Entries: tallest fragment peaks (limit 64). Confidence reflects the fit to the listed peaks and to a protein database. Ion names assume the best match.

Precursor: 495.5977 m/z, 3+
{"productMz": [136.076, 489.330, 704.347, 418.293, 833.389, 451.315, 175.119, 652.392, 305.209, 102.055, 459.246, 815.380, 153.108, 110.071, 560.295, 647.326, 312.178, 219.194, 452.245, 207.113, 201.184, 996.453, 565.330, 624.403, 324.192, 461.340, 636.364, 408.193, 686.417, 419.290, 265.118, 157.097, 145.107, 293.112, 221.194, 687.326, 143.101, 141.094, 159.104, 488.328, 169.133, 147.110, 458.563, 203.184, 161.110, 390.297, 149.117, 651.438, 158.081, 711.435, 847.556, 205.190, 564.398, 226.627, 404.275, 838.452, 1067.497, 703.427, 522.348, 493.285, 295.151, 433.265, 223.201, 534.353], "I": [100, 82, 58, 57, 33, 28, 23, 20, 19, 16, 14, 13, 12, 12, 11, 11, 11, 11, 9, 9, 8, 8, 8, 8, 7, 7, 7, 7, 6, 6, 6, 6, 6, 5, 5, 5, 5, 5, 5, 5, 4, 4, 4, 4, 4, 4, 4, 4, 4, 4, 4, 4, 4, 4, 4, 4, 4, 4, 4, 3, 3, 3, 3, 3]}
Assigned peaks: 175.12: y1; 312.18: y2; 459.25: y3; 560.30: y4; 647.33: y5; 704.35: y6; 833.39: y7; 996.45: y8; 1067.50: y9; 418.29: b1; 489.33: b2; 652.39: b3; 295.15: y2-NH3; 687.33: y6-NH3; 815.38: y7-H2O; 408.19: y7-H2O++; 390.30: a1; 461.34: a2; 624.40: a3; 265.12: int YE-CO; 293.11: int YE; 102.06: immonium E; 110.07: immonium H; 136.08: immonium Y
Likeliest peptide: [iTRAQ8plex]-LAYEGSTFHR - 0.99
PTMs: an iTRAQ 8-plex tag on the N-terminus | Calculated mass: 1483.7726 Da | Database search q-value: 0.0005 | Protein match: Peptidyl-prolyl cis-trans isomerase (PTTT1_LOCUS1990, A0A8J9RYU2) | Position in protein: 64-73 | Species: Phaeodactylum tricornutum | Measured neutral mass: 1483.771 Da

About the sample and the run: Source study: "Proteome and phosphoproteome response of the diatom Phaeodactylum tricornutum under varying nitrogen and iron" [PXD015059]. The sample comes from Phaeodactylum tricornutum. Sample conditions: material: cells. Enzymatic digestion was performed using trypsin. Instrument = LTQ Orbitrap Velos.